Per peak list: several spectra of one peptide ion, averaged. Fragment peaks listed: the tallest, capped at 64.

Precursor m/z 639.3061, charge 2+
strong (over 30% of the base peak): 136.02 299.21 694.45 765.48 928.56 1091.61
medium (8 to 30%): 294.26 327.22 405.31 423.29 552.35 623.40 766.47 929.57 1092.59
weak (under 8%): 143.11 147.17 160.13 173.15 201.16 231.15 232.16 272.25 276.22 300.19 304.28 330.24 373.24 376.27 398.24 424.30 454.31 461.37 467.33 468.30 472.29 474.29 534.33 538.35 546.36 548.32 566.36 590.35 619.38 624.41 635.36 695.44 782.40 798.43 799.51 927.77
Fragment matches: y_1 +K (147.17), y_2 +F (294.26), y_3 +E (423.29), y_4 +E (552.35), y_5 +A (623.40), y_6 +A (694.45), y_7 +A (765.48), y_8 +Y (928.56), y_9 +Y (1091.61), y_2-H2O (276.22), y_3-H2O (405.31), y_4-H2O (534.33), b_5-H2O (566.36), immonium Y (136.02), y_3 isotope (424.30), y_5 isotope (624.41), y_6 isotope (695.44), y_7 isotope (766.47), y_8 isotope (929.57), y_9 isotope (1092.59)
Matches: {"SVYYAAAEEFK": 0.99}
Molecular formula: C60H84N12O19
Explained intensity: 78%
Bonds covered: 9 of 10
Residues whose order the peaks leave open: S1-V2

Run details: In terms of species, the sample is from Zea mays. The fragmentation method was HCD. Fragment tolerance: 0.5 m/z.